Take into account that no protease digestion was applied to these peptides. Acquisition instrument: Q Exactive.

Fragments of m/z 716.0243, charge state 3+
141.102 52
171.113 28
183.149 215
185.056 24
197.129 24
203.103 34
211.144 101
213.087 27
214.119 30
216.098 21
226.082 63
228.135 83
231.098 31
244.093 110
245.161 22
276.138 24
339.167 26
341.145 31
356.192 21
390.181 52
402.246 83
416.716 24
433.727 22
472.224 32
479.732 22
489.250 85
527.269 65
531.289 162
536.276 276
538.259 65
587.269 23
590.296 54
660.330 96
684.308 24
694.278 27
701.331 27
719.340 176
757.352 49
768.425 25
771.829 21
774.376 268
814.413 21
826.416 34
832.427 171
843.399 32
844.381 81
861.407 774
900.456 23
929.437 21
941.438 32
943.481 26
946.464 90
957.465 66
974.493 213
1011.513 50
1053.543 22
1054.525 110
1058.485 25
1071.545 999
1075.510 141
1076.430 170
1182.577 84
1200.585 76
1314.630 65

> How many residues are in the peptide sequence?
18 amino acid residues.

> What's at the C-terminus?
Leucine or isoleucine, i.e. L/I.

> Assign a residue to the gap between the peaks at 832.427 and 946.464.
Subtraction gives 114.037, which matches the residue mass of asparagine (N) (114.043).

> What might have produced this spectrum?
M(+15.99)KNVTELNEPLSNEERNL
Confidence: 90%

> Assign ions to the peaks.
183.149 [PL-CO internal], 203.103 [TE-CO internal], 211.144 [PL internal], 213.087 [TE-H2O internal], 214.119 [NV internal], 216.098 [NE-CO internal], 226.082 [NE-H2O internal], 228.135 [y2-H2O], 231.098 [TE internal], 244.093 [NE internal], 276.138 [b2], 341.145 [NEP internal], 390.181 [b3], 402.246 [y3], 416.716 [b7^2], 472.224 [b4-NH3], 489.250 [b4], 527.269 [y9-H2O^2], 531.289 [y4], 536.276 [y9^2], 538.259 [b9^2], 590.296 [b5], 660.330 [y5], 701.331 [b6-H2O], 719.340 [b6], 757.352 [y6-NH3], 768.425 [b7-CH4SO], 774.376 [y6], 814.413 [b7-H2O], 832.427 [b7], 843.399 [y7-H2O], 844.381 [y7-NH3], 861.407 [y7], 929.437 [b8-NH3], 946.464 [b8], 957.465 [y8-NH3], 974.493 [y8], 1011.513 [b9-CH4SO], 1053.543 [y9-H2O], 1054.525 [y9-NH3], 1058.485 [b9-NH3], 1071.545 [y9], 1075.510 [b9], 1182.577 [y10-H2O], 1200.585 [y10], 1314.630 [y11]

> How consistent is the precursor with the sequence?
+6.5 ppm, based on a calculated m/z of 716.0197.